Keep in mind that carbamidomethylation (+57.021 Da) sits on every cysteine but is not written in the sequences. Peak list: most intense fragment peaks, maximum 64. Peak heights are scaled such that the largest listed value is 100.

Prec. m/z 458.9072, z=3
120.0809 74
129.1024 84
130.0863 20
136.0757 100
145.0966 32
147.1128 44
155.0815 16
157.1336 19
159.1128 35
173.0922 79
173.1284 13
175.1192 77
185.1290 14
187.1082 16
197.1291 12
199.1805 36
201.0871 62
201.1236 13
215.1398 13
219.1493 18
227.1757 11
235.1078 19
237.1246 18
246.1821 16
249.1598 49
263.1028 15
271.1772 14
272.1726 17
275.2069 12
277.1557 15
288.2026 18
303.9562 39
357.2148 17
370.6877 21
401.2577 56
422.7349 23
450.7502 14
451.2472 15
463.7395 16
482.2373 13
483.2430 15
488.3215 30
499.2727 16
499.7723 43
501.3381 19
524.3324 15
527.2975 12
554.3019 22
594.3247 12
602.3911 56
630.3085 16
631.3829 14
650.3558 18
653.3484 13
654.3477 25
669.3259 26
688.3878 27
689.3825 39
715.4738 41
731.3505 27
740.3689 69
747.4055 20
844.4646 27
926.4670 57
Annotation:
y1 +R	175.1192
y2 +L	288.2026
y4 +EH	554.3019
y5 +D	669.3259
y6 +A	740.3689
y6(2+)	370.6877
y8 +SV	926.4670
y8(2+)	463.7395
b2 +AT	173.0922
y2-17	271.1772
b2-18	155.0815
a2	145.0966
imm Y	136.0757
Best hit: ATYLSVADEHLR (0.99)
PTMs: none
Formula: C60H95N17O20
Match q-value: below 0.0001
Taxon: Homo sapiens
Precursor neutral mass: 1373.700 Da
Stretches of unproven order: A1-T2, Y3-L4, S5-V6, E9-H10

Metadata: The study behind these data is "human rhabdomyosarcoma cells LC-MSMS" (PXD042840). The analysed material came from Homo sapiens. Conditions of this sample: strain: RD cell line; EV-A71 strain H; material: cells; medium: DMEM with 2% FBS; treatment: EV-A71 infection + vehicle (PBS); dose: MOI 0.01; time: 24 h. enzyme=trypsin. Instrument used: Q Exactive HF. Fragmentation used: HCD.